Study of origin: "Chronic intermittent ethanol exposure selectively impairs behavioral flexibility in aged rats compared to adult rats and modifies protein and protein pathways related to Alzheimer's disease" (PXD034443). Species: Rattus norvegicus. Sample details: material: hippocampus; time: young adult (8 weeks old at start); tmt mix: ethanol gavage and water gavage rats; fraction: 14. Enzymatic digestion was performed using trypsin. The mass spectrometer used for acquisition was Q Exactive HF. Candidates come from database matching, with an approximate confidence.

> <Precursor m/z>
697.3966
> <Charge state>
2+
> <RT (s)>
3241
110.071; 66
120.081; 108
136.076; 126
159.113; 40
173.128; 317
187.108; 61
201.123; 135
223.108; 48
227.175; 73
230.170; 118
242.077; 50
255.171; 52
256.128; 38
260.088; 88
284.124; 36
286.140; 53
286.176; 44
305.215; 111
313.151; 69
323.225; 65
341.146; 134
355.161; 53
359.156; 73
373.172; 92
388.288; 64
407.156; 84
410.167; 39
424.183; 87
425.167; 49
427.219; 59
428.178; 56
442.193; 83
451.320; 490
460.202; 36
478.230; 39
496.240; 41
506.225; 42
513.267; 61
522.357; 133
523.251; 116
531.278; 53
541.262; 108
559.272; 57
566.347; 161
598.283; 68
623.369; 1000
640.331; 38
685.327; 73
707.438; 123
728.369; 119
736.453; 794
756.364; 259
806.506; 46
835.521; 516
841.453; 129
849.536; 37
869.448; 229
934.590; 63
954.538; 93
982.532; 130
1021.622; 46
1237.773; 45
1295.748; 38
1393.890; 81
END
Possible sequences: {"SIGDSVVIGDK[TMTpro]": 0.99}
Formula: C54[13C]7H105N13[15N]2O21
Share of listed intensity explained: 58%
Backbone bonds with an ion: 8 of 10
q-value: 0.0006
Protein's organism: Rattus norvegicus
Measured neutral mass: 1392.779 Da
Ion assignments:
- 159.113: internal-SV-CO
- 173.128: a2
- 187.108: internal-SV
- 201.123: b2
- 242.077: internal-GDS-H2O
- 260.088: internal-GDS
- 286.140: internal-IGD
- 286.176: internal-SVV
- 305.215: cleaved tag
- 355.161: b4-H2O
- 359.156: internal-GDSV
- 373.172: b4
- 442.193: b5-H2O
- 451.320: y1
- 460.202: b5
- 531.278: a6
- 541.262: b6-H2O
- 559.272: b6
- 566.347: y2
- 623.369: y3
- 640.331: b7-H2O
- 736.453: y4
- 835.521: y5
- 934.590: y6
- 1021.622: y7